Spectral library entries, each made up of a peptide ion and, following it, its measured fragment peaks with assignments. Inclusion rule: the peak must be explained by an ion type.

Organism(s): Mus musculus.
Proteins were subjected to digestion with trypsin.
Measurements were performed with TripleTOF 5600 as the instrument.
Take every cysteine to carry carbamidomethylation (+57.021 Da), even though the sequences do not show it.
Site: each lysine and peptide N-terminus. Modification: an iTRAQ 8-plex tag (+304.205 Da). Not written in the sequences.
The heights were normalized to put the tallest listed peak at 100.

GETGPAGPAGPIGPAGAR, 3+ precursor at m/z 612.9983
127.086 15 int GP-CO
141.103 17 int PA-CO
155.081 26 int GP
169.097 11 int PA
175.119 12 y1
226.120 24 int GPA
283.139 9 int GPAG
362.232 16 b1
374.211 9 y4
463.280 11 a2
471.269 33 y5
491.271 22 b2
511.263 12 y6-NH3
528.291 88 y6
574.314 13 b3-H2O
592.319 20 b3
631.328 33 b4-H2O
641.378 20 y7
649.343 100 b4
738.423 99 y8
778.429 9 y9-NH3
789.445 17 a6
795.448 92 y9
817.434 41 b6
866.491 40 y10
874.461 9 b7
963.531 35 y11
1020.559 22 y12
1091.605 8 y13
1099.582 9 b10
Match confidence: 99%

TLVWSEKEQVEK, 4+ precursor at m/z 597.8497
159.092 81 imm W
305.211 41 intact tag
406.257 52 b1
451.315 33 y1
491.345 22 a2
501.330 30 b2-H2O
519.339 100 b2
562.344 17 y2-H2O
580.357 36 y2
590.410 17 a3
618.412 86 b3
679.430 19 y3
790.466 10 y4-NH3
804.495 11 b4
Match confidence: 99%